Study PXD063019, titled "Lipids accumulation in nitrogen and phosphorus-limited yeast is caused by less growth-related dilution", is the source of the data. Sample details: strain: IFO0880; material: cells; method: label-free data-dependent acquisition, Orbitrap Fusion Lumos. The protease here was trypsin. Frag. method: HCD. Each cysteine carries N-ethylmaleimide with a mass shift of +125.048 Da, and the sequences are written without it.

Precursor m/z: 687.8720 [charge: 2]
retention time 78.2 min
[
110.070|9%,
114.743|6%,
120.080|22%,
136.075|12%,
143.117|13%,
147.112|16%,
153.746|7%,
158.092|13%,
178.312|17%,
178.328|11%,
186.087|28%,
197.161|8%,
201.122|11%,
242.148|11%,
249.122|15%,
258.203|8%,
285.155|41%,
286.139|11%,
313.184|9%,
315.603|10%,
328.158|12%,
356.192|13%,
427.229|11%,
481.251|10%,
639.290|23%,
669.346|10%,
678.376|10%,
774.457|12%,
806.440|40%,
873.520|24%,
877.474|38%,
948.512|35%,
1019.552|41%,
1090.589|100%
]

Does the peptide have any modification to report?
No reportable modification.

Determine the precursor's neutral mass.
The value is 1373.729 Da, the product of (m/z − 1.00728) and 2.

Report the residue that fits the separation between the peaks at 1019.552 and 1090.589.
A residue mass of 71.037, that of alanine (A), matches the observed gap of 71.037.

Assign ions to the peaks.
y1 147.11, y6 678.38, y8 806.44, y9 877.47, y10 948.51, y11 1019.55, y12 1090.59, b2 186.09, b3 285.16, b4 356.19, b5 427.23, a2 158.09, int AVA 242.15, int DAV 286.14, int AVAA 313.18, immonium F 120.08

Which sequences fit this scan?
NAVAAAAGAVFDAVK - 99%

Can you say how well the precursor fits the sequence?
The m/z should be 687.8724 in theory, so the error is -0.6 ppm.

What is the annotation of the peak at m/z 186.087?
The peak at m/z 186.087 belongs to b2, i.e. the first 2 residues (NA), charge 1+.